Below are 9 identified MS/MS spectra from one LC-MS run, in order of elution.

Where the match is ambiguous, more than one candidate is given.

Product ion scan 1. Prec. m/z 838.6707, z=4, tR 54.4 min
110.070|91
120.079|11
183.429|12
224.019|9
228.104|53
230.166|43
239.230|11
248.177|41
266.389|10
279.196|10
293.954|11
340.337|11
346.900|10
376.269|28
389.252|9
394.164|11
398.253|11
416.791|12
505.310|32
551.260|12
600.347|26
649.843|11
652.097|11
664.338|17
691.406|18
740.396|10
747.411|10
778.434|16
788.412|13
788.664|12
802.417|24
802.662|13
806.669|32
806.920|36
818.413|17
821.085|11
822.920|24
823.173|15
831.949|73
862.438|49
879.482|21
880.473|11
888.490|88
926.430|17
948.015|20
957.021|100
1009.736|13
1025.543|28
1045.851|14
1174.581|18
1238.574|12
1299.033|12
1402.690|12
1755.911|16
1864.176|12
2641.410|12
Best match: [+229.1629]-SSM[+15.9949]LFDTM[+15.9949]QHHLALNRDLTTSSVEK[+229.1629] (strong)
Fragment annotation: 110.070 = imm(H), 120.079 = imm(F), 230.166 = intact tag, 376.269 = y1, 505.310 = y2, 551.260 = b3, 600.347 = b4-CH4SO, 664.338 = b4, 691.406 = y4, 747.411 = b5-CH4SO, 778.434 = y5, 831.949 = y13 2+, 862.438 = b6-CH4SO, 879.482 = y6, 888.490 = y14 2+, 926.430 = b6, 948.015 = y15-H2O 2+, 957.021 = y15 2+, 1025.543 = y16 2+, 1238.574 = b9-CH4SO

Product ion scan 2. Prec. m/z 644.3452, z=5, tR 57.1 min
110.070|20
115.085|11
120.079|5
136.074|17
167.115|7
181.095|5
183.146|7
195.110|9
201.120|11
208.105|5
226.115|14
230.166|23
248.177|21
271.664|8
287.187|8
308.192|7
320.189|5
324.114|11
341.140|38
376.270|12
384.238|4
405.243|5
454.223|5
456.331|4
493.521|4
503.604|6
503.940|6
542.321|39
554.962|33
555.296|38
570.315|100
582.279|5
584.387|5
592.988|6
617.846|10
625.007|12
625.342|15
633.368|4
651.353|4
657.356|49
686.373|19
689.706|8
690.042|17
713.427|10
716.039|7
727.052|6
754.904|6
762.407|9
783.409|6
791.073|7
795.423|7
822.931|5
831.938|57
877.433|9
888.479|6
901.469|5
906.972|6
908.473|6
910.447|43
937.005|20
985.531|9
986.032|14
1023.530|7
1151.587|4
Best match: [+229.1629]-GPWPQDLQPPPLPGHHK[+229.1629]DEQEK[+229.1629] (very strong)
Fragment annotation: 110.070 = imm(H), 167.115 = internal-PP-CO, 195.110 = internal-PP, 226.115 = internal-PQ, 230.166 = intact tag, 287.187 = b1, 308.192 = internal-PPL, 341.140 = internal-PQD, 376.270 = y1, 384.238 = b2, 405.243 = internal-PPPL, 454.223 = internal-PQDL, 503.604 = y8 3+, 503.940 = y8 3+ iso1, 542.321 = a3, 554.962 = y10 3+, 555.296 = y10 3+ iso1, 570.315 = b3, 582.279 = internal-PQDLQ, 617.846 = y6 2+, 625.007 = y12 3+, 625.342 = y12 3+ iso1, 633.368 = y3, 657.356 = y13 3+, 686.373 = y7 2+, 689.706 = y14 3+, 690.042 = y14 3+ iso1, 754.904 = y8 2+, 762.407 = y4, 783.409 = y9 2+, 795.423 = b5, 822.931 = y10-H2O 2+, 831.938 = y10 2+, 877.433 = y5, 888.479 = y11 2+, 901.469 = internal-PGHHK[+229.1629]D, 910.447 = b6, 937.005 = y12 2+, 985.531 = y13 2+, 986.032 = y13 2+ iso1, 1023.530 = b7, 1151.587 = b8

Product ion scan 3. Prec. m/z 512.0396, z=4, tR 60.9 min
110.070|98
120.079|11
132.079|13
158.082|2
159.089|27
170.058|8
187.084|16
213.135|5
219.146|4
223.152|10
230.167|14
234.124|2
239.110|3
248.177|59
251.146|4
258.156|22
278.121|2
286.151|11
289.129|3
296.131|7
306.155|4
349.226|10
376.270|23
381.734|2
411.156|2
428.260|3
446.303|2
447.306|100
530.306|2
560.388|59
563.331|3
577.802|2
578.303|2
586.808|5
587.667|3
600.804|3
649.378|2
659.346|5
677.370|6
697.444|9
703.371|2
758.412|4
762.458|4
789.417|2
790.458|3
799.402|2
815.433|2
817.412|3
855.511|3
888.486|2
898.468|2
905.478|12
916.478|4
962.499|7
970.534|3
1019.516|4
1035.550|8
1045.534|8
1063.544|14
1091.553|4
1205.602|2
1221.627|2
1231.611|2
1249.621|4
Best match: [+229.1629]-VWFVSNIDGTHIAK[+229.1629] (strong)
Fragment annotation: 110.070 = imm(H), 120.079 = imm(F), 159.089 = imm(W), 223.152 = internal-HI-CO, 230.167 = intact tag, 239.110 = internal-TH, 251.146 = internal-HI, 278.121 = internal-GTH-H2O, 296.131 = internal-GTH, 349.226 = y4 2+, 376.270 = y1, 411.156 = internal-DGTH, 428.260 = y6 2+, 447.306 = y2, 560.388 = y3, 697.444 = y4, 855.511 = y6, 970.534 = y7

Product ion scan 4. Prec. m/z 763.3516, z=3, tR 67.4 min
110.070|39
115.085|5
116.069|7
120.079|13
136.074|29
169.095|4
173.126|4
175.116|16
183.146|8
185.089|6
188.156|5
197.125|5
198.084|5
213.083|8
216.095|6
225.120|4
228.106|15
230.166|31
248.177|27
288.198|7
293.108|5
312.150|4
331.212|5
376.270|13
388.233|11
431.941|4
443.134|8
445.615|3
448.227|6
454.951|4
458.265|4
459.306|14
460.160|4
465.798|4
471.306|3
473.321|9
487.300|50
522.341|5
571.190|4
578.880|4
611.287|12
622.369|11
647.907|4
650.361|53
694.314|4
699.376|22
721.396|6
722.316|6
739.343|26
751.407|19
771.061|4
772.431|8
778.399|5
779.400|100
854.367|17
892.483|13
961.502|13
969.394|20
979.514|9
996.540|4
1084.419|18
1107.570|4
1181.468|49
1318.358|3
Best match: [+229.1629]-TGVYELSQPDDDQYC[+57.0215]LR (very strong)
Fragment annotation: 136.074 = imm(Y), 175.116 = y1, 185.089 = internal-PD-CO, 198.084 = internal-SQ-H2O, 213.083 = internal-PD, 216.095 = internal-SQ, 230.166 = intact tag, 288.198 = y2, 293.108 = internal-YE, 331.212 = b1, 388.233 = b2, 443.134 = internal-PDDD, 448.227 = y3, 459.306 = a3, 487.300 = b3, 571.190 = internal-PDDDQ, 611.287 = y4, 622.369 = a4, 650.361 = b4, 722.316 = y5-NH3, 739.343 = y5, 751.407 = a5, 779.400 = b5, 854.367 = y6, 892.483 = b6, 961.502 = b7-H2O, 969.394 = y7, 979.514 = b7, 1084.419 = y8, 1107.570 = b8, 1181.468 = y9

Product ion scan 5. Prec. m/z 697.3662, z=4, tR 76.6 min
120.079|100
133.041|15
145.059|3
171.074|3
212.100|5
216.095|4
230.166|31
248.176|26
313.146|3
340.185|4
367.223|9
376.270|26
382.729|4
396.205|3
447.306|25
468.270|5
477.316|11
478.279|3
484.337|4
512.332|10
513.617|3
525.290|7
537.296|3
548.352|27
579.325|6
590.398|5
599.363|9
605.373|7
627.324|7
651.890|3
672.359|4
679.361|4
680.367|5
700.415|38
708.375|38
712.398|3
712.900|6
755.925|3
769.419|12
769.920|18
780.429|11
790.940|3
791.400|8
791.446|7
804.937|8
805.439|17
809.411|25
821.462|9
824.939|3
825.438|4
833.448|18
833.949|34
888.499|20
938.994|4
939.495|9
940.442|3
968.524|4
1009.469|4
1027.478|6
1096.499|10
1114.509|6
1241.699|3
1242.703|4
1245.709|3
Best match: [+229.1629]-TFTETMSSLC[+57.0215]PGK[+229.1629]PWQTK[+229.1629] (very strong)
Fragment annotation: 120.079 = imm(F), 133.041 = imm(C(cam)), 230.166 = intact tag, 376.270 = y1, 477.316 = y2, 478.279 = b2, 512.332 = internal-PGK[+229.1629], 579.325 = b3, 605.373 = y3, 651.890 = y7 2+, 672.359 = internal-C[+57.0215]PGK[+229.1629], 700.415 = y8 2+, 780.429 = y9 2+, 791.400 = b5-H2O, 791.446 = y4, 809.411 = b5, 888.499 = y5, 940.442 = b6, 1009.469 = b7-H2O, 1027.478 = b7, 1096.499 = b8-H2O, 1114.509 = b8

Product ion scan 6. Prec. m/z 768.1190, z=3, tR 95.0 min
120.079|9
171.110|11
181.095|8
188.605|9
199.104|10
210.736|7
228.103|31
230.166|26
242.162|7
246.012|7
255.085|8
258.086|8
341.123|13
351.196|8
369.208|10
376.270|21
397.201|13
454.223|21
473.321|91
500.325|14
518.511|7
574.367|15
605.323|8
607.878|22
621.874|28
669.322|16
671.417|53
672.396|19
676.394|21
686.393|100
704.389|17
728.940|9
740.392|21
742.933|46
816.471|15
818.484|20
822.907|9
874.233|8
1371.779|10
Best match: [+229.1629]-IGK[+229.1629]LEGWELFPTPK[+229.1629] (very strong)
Fragment annotation: 120.079 = imm(F), 171.110 = internal-PT-CO, 181.095 = internal-PT-H2O, 199.104 = internal-PT, 230.166 = intact tag, 376.270 = y1, 473.321 = y2, 500.325 = b5 2+, 574.367 = y3, 621.874 = b7 2+, 671.417 = y4, 686.393 = b8 2+, 742.933 = b9 2+, 816.471 = b10 2+, 818.484 = y5, 1371.779 = b8

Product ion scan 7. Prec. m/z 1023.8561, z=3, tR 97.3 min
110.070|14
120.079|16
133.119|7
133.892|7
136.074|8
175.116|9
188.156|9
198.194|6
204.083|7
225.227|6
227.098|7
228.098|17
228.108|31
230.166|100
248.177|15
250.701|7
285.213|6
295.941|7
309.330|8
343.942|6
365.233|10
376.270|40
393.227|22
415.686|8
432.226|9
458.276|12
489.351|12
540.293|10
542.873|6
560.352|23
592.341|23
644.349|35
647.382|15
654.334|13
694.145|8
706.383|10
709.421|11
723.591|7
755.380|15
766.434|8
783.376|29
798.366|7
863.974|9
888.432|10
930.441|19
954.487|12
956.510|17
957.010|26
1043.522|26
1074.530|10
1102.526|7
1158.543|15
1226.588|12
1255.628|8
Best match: [+229.1629]-YFNEFLDGELK[+229.1629]SDVFTNSEK[+229.1629] (very strong)
Fragment annotation: 120.079 = imm(F), 136.074 = imm(Y), 230.166 = intact tag, 365.233 = a1, 376.270 = y1, 393.227 = b1, 540.293 = b2, 592.341 = y3, 654.334 = b3, 706.383 = y4, 755.380 = a4, 783.376 = b4, 930.441 = b5, 954.487 = y6, 956.510 = y13 2+, 957.010 = y13 2+ iso1, 1043.522 = b6, 1158.543 = b7, 1255.628 = y9

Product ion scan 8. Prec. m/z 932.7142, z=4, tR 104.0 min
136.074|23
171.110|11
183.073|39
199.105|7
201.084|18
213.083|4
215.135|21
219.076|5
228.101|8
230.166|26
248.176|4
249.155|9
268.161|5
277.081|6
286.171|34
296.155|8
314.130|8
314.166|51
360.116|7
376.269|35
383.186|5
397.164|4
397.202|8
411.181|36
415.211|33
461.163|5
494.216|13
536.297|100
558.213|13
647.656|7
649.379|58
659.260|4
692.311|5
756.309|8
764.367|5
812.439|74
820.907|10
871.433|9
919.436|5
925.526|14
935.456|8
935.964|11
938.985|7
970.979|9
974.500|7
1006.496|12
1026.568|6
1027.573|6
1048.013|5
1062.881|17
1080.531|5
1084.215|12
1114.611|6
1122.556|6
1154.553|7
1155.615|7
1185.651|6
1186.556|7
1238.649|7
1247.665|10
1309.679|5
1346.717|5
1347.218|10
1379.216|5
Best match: [+42.0106]-SALTPPTDM[+15.9949]PTPTTDK[+229.1629]ITQAAM[+15.9949]ETIYLC[+57.0215]K[+229.1629] (strong)
Fragment annotation: 136.074 = imm(Y), 171.110 = internal-TP-CO, 183.073 = b2-H2O, 199.105 = internal-TP, 201.084 = b2, 215.135 = internal-LT, 219.076 = internal-AM[+15.9949], 230.166 = intact tag, 277.081 = internal-M[+15.9949]E, 286.171 = a3, 296.155 = b3-H2O, 314.130 = internal-PTD, 314.166 = b3, 360.116 = internal-DM[+15.9949]P, 376.269 = y1, 397.202 = b4-H2O, 411.181 = internal-PPTD, 415.211 = b4, 461.163 = internal-PTDM[+15.9949], 536.297 = y2, 558.213 = internal-PPTDM[+15.9949], 649.379 = y3, 659.260 = internal-PTDM[+15.9949]PT, 812.439 = y4, 925.526 = y5, 1026.568 = y6, 1027.573 = y6 iso1, 1155.615 = y7, 1238.649 = y8-CH4SO, 1309.679 = y9-CH4SO

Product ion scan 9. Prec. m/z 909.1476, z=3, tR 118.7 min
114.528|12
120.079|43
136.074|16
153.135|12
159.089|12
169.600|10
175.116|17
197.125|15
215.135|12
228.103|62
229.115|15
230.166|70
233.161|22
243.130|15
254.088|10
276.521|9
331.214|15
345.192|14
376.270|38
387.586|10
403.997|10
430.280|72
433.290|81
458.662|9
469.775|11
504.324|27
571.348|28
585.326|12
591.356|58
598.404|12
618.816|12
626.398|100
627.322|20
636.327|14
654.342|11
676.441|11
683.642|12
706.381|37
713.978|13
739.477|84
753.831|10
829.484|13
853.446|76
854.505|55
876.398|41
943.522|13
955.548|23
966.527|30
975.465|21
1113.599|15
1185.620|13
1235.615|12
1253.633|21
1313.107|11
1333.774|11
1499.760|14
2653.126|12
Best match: [+229.1629]-TVPVLDTNDSVELFIFDSAGK[+229.1629] (very strong)
Fragment annotation: 120.079 = imm(F), 197.125 = internal-VP, 215.135 = internal-EL-CO, 229.115 = internal-LD, 230.166 = intact tag, 243.130 = internal-EL, 331.214 = b1, 376.270 = y1, 430.280 = b2, 433.290 = y2, 504.324 = y3, 591.356 = y4, 598.404 = a4, 626.398 = b4, 706.381 = y5, 739.477 = b5, 853.446 = y6, 854.505 = b6, 955.548 = b7, 966.527 = y7, 1113.599 = y8, 1253.633 = b10-H2O, 1499.760 = b12

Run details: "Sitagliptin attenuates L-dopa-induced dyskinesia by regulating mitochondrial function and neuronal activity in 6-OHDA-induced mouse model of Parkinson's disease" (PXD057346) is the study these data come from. Sample source (organism): Mus musculus. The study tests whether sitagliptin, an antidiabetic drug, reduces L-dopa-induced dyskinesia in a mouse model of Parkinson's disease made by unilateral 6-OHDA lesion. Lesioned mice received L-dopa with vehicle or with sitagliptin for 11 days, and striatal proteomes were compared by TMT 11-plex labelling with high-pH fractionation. Striatal proteins digested on S-Trap with trypsin/LysC, TMT 11-plex labelled, pooled, high-pH reversed-phase fractionated into 24 fractions; nanoLC on C18 with Orbitrap Exploris 240 plus FAIMS Pro (CV -45/-60), HCD MS/MS. The sample: run type: fraction series; material: striatum; mixed conditions: vehicle + L-dopa and sitagliptin + L-dopa; fraction: fraction 03. Digestion: trypsin. Fragmentation: HCD; instrument: Orbitrap Exploris 240.